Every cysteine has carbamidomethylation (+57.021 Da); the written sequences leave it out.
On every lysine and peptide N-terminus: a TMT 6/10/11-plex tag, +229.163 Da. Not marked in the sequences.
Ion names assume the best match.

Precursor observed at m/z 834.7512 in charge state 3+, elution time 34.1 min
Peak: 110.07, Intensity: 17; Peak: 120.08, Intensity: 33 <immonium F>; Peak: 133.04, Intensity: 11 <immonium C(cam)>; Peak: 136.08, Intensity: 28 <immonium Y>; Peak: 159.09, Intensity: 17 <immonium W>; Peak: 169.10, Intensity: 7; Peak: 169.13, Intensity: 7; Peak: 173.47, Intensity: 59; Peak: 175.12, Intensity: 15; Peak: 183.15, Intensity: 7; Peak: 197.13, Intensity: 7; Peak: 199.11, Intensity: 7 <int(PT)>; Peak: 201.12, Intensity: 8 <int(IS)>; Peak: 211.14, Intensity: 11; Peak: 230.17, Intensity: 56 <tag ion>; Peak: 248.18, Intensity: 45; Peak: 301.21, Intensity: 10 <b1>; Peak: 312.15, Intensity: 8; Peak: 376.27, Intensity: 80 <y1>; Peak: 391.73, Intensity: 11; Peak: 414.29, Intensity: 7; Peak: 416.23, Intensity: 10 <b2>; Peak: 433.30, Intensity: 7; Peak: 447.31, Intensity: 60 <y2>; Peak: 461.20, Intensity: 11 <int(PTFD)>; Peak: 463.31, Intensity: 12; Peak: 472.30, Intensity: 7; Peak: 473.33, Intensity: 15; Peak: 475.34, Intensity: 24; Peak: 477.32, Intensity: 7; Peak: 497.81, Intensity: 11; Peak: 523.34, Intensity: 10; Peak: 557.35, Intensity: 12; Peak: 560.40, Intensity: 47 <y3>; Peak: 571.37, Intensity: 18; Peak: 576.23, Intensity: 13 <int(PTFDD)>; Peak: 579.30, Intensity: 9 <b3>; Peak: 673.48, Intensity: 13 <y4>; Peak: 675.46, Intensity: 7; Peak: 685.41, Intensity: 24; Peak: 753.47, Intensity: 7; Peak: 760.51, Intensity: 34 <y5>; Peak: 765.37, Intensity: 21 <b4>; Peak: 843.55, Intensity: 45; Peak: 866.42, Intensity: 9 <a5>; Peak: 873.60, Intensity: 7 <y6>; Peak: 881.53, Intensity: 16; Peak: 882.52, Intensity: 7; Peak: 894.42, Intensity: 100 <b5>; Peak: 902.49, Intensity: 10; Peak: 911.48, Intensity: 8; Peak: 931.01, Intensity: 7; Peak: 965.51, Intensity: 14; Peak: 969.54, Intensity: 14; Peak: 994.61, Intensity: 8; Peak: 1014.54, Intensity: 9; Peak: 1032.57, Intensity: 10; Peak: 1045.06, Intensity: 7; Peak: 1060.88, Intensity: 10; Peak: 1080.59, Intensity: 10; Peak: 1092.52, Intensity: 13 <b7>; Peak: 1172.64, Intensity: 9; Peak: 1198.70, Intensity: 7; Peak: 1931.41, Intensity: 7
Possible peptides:
- ADYWEPTFDDCISLLAK - 0.90
Modifications: only the fixed ones
Precursor mass error: -9.4 ppm
Explained intensity: 51%
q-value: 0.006
From protein: Citrate synthase (CTHT_0010810, G0S0Q0)
Taxon: Chaetomium thermophilum
Stretches of unproven order: P6-T7, F8-C11

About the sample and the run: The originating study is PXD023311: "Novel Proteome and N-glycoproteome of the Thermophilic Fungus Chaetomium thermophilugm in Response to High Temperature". The sample material stems from Thermochaetoides thermophila. Experimental condition: strain: CGMCC 3.17990; material: mycelium; medium: CCM medium; time: 3 days growth; temperature: 30, 50 and 55 °C mixed in one TMT set; fraction: 18. Enzyme used for proteolysis: trypsin. Tandem mass spectra were obtained on Q Exactive Plus by means of HCD fragmentation.